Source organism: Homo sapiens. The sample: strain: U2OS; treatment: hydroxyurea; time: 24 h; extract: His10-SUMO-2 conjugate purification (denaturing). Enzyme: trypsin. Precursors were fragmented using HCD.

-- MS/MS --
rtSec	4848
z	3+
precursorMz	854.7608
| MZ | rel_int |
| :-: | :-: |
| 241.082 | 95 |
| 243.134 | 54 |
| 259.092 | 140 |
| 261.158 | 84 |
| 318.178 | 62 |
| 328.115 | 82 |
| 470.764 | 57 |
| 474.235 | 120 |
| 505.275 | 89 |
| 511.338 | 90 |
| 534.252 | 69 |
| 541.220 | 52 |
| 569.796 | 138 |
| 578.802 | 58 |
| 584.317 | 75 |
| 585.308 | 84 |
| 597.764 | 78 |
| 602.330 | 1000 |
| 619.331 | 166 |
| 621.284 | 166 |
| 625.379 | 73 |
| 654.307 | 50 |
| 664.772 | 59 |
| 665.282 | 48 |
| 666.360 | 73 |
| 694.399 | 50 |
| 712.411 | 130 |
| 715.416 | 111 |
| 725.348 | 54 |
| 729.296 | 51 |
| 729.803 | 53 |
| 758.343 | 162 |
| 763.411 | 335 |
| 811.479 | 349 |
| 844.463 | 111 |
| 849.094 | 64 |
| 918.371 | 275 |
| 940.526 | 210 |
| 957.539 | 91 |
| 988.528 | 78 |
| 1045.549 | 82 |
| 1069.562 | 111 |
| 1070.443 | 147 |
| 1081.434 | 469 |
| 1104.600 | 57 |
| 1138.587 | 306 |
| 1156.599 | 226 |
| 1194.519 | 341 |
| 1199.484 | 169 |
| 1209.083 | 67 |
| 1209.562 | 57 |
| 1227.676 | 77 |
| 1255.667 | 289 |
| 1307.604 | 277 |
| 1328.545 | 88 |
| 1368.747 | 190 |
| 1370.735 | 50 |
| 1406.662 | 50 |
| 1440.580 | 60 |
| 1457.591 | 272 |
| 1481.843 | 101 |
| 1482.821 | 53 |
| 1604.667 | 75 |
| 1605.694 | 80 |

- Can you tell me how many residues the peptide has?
  22 residues long.

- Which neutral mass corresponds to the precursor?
  2561.261 Da = 3 × (m/z − 1.00728).

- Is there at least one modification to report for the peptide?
  Yes, record carbamylation on the N-terminus and carbamidomethylation on C15.

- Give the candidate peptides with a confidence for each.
  (carb)-VRVINSVEESVLLYC(cam)HSSEGNK
ID confidence: 99%
Lower-ranked matches: none

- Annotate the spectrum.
  261.158 (y2), 318.178 (y3), 534.252 (y5), 621.284 (y6), 758.343 (y7), 918.371 (y8), 1081.434 (y9), 541.220 (y9 2+), 1194.519 (y10), 597.764 (y10 2+), 1307.604 (y11), 654.307 (y11 2+), 1406.662 (y12), 511.338 (b4), 625.379 (b5), 712.411 (b6), 811.479 (b7), 940.526 (b8), 470.764 (b8 2+), 1069.562 (b9), 1156.599 (b10), 578.802 (b10 2+), 1255.667 (b11), 1368.747 (b12), 1481.843 (b13), 694.399 (b6-H2O), 1138.587 (b10-H2O), 569.796 (b10-H2O 2+), 619.331 (b11-H2O 2+), 1227.676 (a11), 849.094 (precursor-NH3 3+), 241.082 (int EE-H2O), 259.092 (int EE)

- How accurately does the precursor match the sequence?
  A theoretical m/z of 854.7587 puts the error at +2.4 ppm.

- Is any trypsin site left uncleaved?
  Cleavage did not occur after R2; the total is 1.

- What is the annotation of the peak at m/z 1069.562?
  m/z 1069.562 represents b9, namely the first 9 residues (VRVINSVEE), charge 1+.